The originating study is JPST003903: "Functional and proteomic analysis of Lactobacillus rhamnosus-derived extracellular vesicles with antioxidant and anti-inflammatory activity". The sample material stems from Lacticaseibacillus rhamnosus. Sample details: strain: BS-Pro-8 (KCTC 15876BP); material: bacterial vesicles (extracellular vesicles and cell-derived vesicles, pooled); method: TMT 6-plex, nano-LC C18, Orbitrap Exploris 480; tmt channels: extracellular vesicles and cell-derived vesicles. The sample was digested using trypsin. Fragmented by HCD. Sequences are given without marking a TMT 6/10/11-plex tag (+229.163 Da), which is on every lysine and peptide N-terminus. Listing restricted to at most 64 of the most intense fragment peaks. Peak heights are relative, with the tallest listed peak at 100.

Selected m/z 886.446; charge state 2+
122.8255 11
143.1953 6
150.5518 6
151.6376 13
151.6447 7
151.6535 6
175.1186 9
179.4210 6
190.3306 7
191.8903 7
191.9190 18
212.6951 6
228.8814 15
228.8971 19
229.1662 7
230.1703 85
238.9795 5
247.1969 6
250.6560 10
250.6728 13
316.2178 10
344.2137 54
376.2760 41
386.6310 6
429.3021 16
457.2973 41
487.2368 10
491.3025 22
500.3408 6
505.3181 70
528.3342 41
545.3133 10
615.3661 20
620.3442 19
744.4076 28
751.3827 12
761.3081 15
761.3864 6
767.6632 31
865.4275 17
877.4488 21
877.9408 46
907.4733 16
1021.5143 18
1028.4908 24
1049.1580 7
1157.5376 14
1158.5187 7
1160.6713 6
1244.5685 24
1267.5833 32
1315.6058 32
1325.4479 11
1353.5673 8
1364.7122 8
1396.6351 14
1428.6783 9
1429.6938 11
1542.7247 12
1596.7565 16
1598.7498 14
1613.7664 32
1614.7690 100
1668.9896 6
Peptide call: NLASEYNMDEK
ID confidence: probable, 90%
Cleavages seen: 10 of 10
Source protein: Trigger factor (tig, A0AAP8LX14)
Position in protein: 386-396
Species: Lacticaseibacillus rhamnosus
Residues the ladder does not order: none
Interpreted peaks:
376.2760: y1
505.3181: y2
620.3442: y3
751.3827: y4
865.4275: y5
1028.4908: y6
1157.5376: y7
1244.5685: y8
1315.6058: y9
1428.6783: y10
344.2137: b1
457.2973: b2
528.3342: b3
615.3661: b4
744.4076: b5
907.4733: b6
1021.5143: b7
1267.5833: b9
1396.6351: b10
316.2178: a1
429.3021: a2
500.3408: a3
877.4488: p-H2O++
877.9408: p-NH3++
230.1703: whole tag
1429.6938: y10 isotope